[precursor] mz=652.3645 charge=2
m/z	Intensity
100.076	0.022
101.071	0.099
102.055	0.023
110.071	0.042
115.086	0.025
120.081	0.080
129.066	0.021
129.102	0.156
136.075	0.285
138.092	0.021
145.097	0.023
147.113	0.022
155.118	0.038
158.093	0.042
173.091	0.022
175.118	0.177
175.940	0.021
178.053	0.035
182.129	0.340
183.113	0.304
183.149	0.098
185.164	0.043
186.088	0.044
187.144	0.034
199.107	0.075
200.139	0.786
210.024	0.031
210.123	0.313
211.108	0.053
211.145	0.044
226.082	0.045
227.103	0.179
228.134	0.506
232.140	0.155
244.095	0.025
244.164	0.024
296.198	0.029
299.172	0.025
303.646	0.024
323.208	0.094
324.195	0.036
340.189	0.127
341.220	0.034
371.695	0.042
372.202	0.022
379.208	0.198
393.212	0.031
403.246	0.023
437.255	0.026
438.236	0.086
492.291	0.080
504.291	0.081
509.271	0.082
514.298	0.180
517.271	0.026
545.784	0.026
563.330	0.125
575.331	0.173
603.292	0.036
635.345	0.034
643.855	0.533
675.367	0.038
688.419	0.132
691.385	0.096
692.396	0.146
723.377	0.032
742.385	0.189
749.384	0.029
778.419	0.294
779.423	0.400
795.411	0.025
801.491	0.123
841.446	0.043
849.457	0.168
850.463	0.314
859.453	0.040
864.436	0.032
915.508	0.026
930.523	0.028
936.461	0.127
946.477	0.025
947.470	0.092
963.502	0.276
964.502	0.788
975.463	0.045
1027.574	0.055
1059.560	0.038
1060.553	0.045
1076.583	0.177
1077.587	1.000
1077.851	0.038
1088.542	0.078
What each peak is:
101.071  a1
120.081  F immonium
158.093  y1-17
175.118  y1
186.088  NA internal
200.139  a2
210.123  b2-18
211.108  b2-17
228.134  b2
232.140  y2
299.172  INA internal
323.208  b3-18
324.195  b3-17
341.220  b3
379.208  y3
437.255  b4-18
438.236  b4-17
492.291  y4
509.271  b5-17
563.330  y5
691.385  y6
723.377  b7-18
778.419  y7
849.457  y8
946.477  y9-17
963.502  y9
1059.560  y10-17
1076.583  y10
ID: QVINASQALFGR 90%
Modified residues: none | Calculated monoisotopic mass: 1302.7044 Da | Precursor mass error: +7.7 ppm | Intensity explained: 36% | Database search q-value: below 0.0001 | From protein: Tyrosine--tRNA ligase (tyrS, A0A9R0P1S3) | Position in protein: 318-329 | Taxon: Amycolatopsis mediterranei | Precursor neutral mass: 1302.714 Da | Order not shown by the fragments: Q1-V2

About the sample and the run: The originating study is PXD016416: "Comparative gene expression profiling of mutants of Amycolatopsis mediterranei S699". Organism(s): Amycolatopsis mediterranei S699. Experimental condition: material: cells. enzyme=trypsin. Source instrument: Q Exactive.